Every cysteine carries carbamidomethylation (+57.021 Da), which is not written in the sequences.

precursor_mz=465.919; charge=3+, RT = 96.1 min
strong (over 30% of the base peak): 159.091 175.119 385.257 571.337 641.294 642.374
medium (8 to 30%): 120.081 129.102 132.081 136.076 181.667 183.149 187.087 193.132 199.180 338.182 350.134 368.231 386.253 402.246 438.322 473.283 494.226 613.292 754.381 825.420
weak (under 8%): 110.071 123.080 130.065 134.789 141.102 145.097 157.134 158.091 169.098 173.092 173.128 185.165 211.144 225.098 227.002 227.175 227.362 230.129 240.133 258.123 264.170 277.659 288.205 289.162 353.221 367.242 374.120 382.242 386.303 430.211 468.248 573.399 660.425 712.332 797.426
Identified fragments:
175.12,y1
288.21,y2
385.26,y3
193.13,y3(2+)
571.34,y4
642.37,y5
494.23,b4
641.29,b5
754.38,b6
825.42,b7
158.09,y1-NH3
368.23,y3-NH3
277.66,y4-NH3(2+)
264.17,a2
797.43,a7
183.15,int. PI-CO
211.14,int. PI
230.13,int. AW-CO
258.12,int. AW
350.13,int. SDF
120.08,F immonium
136.08,Y immonium
159.09,W immonium
Putative peptide: KYSDFIAWPIR
Assignment confidence: 99%
Mods: none; Calculated mass: 1394.7347 Da; Share of listed intensity explained: 66%; Bonds covered: 7 of 10; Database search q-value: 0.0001; From protein: Chaperone protein HtpG (htpG, P9WMJ7); Position in protein: 205-215; Neutral mass: 1394.735 Da; Order not fixed by the main ion series: K1-D4

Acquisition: The sample was obtained from Mycobacterium tuberculosis H37Rv. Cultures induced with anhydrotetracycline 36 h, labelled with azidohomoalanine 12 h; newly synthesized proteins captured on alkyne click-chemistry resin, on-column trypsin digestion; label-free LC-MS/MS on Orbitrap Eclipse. Protein cleavage by trypsin. The measurements were made on Orbitrap Eclipse.